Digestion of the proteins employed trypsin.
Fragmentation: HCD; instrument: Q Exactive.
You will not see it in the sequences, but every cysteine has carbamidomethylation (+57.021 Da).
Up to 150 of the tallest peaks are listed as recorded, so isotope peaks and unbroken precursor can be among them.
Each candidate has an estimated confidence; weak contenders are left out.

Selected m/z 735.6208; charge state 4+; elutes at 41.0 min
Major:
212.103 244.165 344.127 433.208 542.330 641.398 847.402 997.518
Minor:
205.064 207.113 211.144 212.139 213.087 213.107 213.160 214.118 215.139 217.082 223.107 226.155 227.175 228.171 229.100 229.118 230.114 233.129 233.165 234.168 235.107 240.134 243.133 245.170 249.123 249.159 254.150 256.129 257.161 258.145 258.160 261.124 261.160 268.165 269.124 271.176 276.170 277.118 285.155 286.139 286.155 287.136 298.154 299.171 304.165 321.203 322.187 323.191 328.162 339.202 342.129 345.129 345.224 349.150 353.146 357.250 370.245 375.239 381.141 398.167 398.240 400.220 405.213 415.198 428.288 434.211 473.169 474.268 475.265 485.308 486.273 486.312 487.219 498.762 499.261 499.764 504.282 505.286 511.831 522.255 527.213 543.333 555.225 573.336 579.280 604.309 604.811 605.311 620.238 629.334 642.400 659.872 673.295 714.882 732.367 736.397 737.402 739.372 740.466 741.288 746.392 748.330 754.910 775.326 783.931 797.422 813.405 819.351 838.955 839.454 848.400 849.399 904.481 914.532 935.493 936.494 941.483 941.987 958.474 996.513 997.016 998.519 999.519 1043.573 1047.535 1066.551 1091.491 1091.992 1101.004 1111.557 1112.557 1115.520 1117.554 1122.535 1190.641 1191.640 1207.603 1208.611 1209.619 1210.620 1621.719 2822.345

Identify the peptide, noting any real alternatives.
VKFEPMDPNGEETFKFESSVVGGAIPK
ID confidence: near certain, 99%
Alternatives: -

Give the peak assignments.
244.165 y2, 357.250 y3, 428.288 y4, 485.308 y5, 542.330 y6, 641.398 y7, 321.203 y7 2+, 740.466 y8, 914.532 y10, 1043.573 y11, 1190.641 y12, 659.872 y13 2+, 783.931 y15 2+, 941.483 y18 2+, 228.171 b2, 375.239 b3, 504.282 b4, 847.402 b7, 1115.520 b10, 1621.719 b14, 226.155 y2-H2O, 211.144 b2-NH3, 486.273 b4-H2O, 415.198 b7-H2O 2+, 1091.491 b19-H2O 2+, 1091.992 b19-NH3 2+, 214.118 int. VGG, 269.124 int. PNG, 285.155 int. VGGA, 299.171 int. GGAI, 339.202 int. GAIP, 344.127 int. PMD, 398.167 int. PNGE, 405.213 int. KFE, 473.169 int. EPMD, 527.213 int. PNGEE, 555.225 int. PMDPN, 245.170 y2 isotope, 345.129 int. PMD isotope, 486.312 y5 isotope, 505.286 b4 isotope, 543.333 y6 isotope, 642.400 y7 isotope, 848.400 b7 isotope, 849.399 b7 2nd isotope, 941.987 y18 2+ isotope, 1191.640 y12 isotope
Likely co-fragmented peptide: FLPNPYYVEGLR (2+), giving 261.160 b2, 345.224 y3, 474.268 y4, 573.336 y5, 732.367 b6, 736.397 y6, 996.513 y8, 1207.603 y10